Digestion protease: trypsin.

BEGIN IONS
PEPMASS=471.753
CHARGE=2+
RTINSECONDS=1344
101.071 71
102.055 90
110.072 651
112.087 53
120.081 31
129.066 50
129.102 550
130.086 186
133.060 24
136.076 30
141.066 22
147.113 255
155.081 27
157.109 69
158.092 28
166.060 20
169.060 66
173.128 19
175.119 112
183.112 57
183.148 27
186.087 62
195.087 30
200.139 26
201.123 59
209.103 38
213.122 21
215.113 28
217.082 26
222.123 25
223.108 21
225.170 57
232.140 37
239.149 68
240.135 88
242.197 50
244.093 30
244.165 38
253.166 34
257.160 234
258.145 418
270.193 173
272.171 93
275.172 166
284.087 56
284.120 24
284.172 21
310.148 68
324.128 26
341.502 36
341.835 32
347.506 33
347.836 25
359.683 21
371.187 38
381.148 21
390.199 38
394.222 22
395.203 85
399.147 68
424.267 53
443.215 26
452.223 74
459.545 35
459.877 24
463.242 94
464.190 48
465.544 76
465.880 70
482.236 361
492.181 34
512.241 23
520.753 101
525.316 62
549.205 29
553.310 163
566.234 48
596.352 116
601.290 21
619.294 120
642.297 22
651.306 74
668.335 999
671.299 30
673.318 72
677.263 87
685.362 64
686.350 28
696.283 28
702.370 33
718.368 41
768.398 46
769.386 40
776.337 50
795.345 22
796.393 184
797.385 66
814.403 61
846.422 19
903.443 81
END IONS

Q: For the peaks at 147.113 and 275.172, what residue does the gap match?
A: A gap of 128.059 fits glutamine (Q), residue mass 128.059.

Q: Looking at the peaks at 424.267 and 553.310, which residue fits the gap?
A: The gap amounts to 129.043; the matching residue is glutamate (E) at residue mass 129.043.

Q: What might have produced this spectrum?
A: RLPGEDQK
Confidence: confident, 99%
Close rivals: -

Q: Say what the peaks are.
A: 101.071 = immonium Q, 102.055 = immonium E, 112.087 = immonium R-NH3, 129.102 = y1-H2O, 130.086 = y1-NH3, 147.113 = y1, 242.197 = a2, 253.166 = b2-NH3, 257.160 = y2-H2O, 258.145 = y2-NH3, 270.193 = b2, 275.172 = y2, 390.199 = y3, 424.267 = b4, 463.242 = precursor-NH3++, 525.316 = a5, 553.310 = b5, 651.306 = b6-NH3, 668.335 = b6, 673.318 = y6, 768.398 = a7, 796.393 = b7

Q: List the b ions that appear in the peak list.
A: b2, b4, b5, b6 and b7.